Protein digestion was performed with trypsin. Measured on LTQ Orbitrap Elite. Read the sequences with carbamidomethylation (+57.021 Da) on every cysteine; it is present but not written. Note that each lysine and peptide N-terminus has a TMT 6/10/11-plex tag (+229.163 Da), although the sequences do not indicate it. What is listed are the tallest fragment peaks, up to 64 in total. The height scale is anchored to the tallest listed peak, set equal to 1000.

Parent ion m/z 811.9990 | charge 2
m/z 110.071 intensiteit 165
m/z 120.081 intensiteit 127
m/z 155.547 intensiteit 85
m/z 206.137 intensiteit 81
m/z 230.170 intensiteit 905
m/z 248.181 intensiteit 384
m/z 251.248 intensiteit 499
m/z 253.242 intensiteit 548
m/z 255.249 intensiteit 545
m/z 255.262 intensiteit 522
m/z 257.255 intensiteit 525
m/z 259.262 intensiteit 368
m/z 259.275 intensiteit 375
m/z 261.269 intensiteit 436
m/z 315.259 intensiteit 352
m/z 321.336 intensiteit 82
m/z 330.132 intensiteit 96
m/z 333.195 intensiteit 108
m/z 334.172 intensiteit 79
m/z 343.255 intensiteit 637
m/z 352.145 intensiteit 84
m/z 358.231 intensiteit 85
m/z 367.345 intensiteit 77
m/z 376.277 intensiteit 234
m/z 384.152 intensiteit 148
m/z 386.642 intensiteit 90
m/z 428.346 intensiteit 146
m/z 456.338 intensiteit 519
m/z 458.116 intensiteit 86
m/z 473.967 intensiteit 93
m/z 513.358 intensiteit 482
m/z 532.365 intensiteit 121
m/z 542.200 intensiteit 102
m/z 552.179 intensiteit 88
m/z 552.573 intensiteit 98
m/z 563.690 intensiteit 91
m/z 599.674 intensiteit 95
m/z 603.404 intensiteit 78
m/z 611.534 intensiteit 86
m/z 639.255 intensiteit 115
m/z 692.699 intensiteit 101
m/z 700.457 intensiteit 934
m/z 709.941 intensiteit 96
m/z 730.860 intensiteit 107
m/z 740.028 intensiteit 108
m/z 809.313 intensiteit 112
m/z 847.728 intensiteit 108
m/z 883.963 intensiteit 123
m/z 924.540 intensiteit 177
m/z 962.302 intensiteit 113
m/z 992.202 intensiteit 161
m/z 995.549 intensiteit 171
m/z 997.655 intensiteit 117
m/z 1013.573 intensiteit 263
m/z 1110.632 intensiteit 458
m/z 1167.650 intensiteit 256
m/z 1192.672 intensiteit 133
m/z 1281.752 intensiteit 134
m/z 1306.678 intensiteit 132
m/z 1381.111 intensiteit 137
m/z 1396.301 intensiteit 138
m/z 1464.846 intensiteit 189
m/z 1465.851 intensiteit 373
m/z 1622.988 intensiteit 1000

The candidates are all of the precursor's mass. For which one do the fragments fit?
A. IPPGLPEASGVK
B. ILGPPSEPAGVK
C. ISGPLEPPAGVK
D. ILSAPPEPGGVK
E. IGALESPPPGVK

Select B (ILGPPSEPAGVK).

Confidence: 99%
Ions assigned:
230.170  intact tag
315.259  a1
343.255  b1
376.277  y1
428.346  a2
456.338  b2
513.358  b3
532.365  y3
603.404  y4
700.457  y5
1013.573  y8
1110.632  y9
1167.650  y10
1622.988  precursor